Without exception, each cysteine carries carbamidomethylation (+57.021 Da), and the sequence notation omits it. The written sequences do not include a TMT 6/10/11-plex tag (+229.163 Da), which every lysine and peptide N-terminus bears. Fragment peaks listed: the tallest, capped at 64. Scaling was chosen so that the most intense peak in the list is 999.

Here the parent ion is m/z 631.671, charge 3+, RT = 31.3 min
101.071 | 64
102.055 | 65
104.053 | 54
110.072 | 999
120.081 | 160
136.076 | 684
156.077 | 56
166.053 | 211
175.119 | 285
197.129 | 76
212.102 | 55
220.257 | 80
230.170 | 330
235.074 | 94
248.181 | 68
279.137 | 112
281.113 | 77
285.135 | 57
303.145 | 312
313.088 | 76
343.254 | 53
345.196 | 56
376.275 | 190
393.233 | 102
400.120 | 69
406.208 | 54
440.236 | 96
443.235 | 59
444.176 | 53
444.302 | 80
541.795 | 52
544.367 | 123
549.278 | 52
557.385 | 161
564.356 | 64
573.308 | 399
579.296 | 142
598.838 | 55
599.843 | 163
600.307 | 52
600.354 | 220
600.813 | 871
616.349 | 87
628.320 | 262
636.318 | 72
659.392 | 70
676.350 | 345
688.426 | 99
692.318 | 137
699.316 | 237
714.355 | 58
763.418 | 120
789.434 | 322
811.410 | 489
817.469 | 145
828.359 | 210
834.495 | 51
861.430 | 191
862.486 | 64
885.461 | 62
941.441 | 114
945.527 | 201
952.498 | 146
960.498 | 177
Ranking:
  TLIMEQHPNVYYR: 0.98
PTMs: only the fixed ones | Calculated monoisotopic mass: 1891.9817 Da | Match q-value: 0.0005 | Stretches of unproven order: T1-L2, V10-Y12
Peak identities: 175.119: y1, 600.307: y4, 714.355: y5, 811.410: y6, 406.208: y6^2, 444.302: b2, 557.385: b3, 688.426: b4, 817.469: b5, 945.527: b6, 541.795: b7^2, 101.071: immonium Q, 102.055: immonium E, 104.053: immonium M, 110.072: immonium H, 136.076: immonium Y, 230.170: tag ion

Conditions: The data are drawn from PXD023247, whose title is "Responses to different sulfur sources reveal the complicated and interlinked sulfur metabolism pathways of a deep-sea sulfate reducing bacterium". The sample was obtained from Oceanidesulfovibrio marinus. Experimental condition: run type: fraction series; strain: CS1; material: cells. The peptides result from digestion with trypsin. The measurements used Q Exactive Plus as the mass spectrometer and HCD for fragmentation.